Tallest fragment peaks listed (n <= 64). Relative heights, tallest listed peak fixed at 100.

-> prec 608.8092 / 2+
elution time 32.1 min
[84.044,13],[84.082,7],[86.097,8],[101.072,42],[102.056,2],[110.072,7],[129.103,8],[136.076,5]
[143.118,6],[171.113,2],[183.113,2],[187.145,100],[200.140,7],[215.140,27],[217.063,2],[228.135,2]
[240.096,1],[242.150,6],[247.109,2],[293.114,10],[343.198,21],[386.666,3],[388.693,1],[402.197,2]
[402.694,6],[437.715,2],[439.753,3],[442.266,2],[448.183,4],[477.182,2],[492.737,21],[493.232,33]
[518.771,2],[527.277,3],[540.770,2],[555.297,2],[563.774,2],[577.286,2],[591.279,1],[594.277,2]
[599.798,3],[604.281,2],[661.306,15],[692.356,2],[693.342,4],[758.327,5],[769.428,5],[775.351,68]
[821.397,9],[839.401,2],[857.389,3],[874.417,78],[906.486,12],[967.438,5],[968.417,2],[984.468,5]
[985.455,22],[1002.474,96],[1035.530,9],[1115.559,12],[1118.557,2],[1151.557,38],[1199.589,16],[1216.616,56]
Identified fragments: y3 +HEY at 448.183 | y4 +R at 604.281 | y5 +G at 661.306 | y6 +N at 775.351 | y7 +V at 874.417 | y7^2 at 437.715 | y8 +Q at 1002.474 | y9 +L at 1115.559 | b2 +TL at 215.140 | b3 +Q at 343.198 | b4 +V at 442.266 | b7 +NGR at 769.428 | b8 +H at 906.486 | b9 +E at 1035.530 | y2-18 at 293.114 | y6-17 at 758.327 | y7-17 at 857.389 | y8-18 at 984.468 | y8-17 at 985.455 | y8-18^2 at 492.737 | y8-17^2 at 493.232 | a2 at 187.145 | precursor-18^2 at 599.798 | internal QV-28 at 200.140 | internal QV at 228.135 | internal LQ at 242.150 | Imm-E-18 at 84.044 | Imm-L/I at 86.097 | Imm-Q at 101.072 | Imm-E at 102.056 | Imm-H at 110.072 | Imm-Y at 136.076
Putative peptide: TLQVNGRHEY - firm, 99%
Theoretical neutral mass: 1215.5996 Da
Precursor error: +3.5 ppm
Matched intensity: 77%
Observed mass: 1215.604 Da

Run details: The origin of the sample is Homo sapiens. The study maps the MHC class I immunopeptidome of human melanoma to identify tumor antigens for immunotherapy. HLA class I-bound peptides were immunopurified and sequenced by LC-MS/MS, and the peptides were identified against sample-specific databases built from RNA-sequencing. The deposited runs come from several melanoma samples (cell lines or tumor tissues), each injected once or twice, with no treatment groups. Sample conditions: extract: MHC class I immunoprecipitated peptides. Digestion: none; peptides measured without protease treatment. Data were collected on orbitrap.